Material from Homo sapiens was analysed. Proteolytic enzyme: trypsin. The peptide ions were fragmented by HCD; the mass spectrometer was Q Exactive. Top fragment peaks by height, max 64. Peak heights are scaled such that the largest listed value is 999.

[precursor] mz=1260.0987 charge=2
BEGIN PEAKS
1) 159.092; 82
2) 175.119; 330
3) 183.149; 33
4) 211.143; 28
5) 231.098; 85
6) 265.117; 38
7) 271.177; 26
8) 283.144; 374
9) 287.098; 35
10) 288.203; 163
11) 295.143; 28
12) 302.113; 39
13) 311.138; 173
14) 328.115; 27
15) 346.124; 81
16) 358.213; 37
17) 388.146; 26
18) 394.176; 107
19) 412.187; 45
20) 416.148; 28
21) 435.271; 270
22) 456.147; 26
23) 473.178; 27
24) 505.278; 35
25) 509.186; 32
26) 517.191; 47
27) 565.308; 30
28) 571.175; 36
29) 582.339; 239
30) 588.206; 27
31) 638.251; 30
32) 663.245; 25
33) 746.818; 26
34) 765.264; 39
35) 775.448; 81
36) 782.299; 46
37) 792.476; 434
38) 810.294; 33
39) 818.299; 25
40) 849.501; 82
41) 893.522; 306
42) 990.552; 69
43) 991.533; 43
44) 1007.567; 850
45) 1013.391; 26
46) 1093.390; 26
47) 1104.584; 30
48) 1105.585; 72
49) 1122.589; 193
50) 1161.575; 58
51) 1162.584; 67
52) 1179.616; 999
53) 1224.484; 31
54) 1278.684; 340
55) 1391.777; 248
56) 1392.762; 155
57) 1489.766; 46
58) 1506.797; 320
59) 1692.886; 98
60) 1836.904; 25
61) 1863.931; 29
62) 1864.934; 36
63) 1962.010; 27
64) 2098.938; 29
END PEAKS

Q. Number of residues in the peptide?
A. It contains 21 residues.

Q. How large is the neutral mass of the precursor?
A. Result 2518.183 Da; calc: (m/z − 1.00728) × 2.

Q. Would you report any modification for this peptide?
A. Yes (deamidation on N13).

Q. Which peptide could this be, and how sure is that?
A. FYTEDGNWDLVGN(deam)NTPIFFIR
Posterior probability: 95%

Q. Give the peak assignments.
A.
W immonium	159.09
y1	175.12
int. PI-CO	183.15
int. PI	211.14
int. TE	231.10
int. YT	265.12
y2-NH3	271.18
a2	283.14
int. DGN	287.10
y2	288.20
int. FF	295.14
int. WD	302.11
b2	311.14
int. TED-H2O	328.12
int. TED	346.12
int. PIF	358.21
int. GN(deam)NT	388.15
b3-H2O	394.18
b3	412.19
y3	435.27
int. DGNW	473.18
int. PIFF	505.28
int. YTED	509.19
y4-NH3	565.31
y4	582.34
b5-H2O	638.25
y6-NH3	775.45
y6	792.48
b7-NH3	810.29
y7	893.52
y8	1007.57
b8	1013.39
y9-H2O	1104.58
y9	1122.59
y10-NH3	1162.58
y10	1179.62
b10-NH3	1224.48
y11	1278.68
y12	1391.78
y13-NH3	1489.77
y13	1506.80
y14	1692.89
y16	1863.93
y16 iso1	1864.93

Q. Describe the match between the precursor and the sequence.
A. The error is +0.9 ppm, given a calculated m/z of 1260.0975.

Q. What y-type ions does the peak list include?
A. y1, y2, y3, y4, y6, y7, y8, y9, y10, y11, y12, y13, y14 and y16.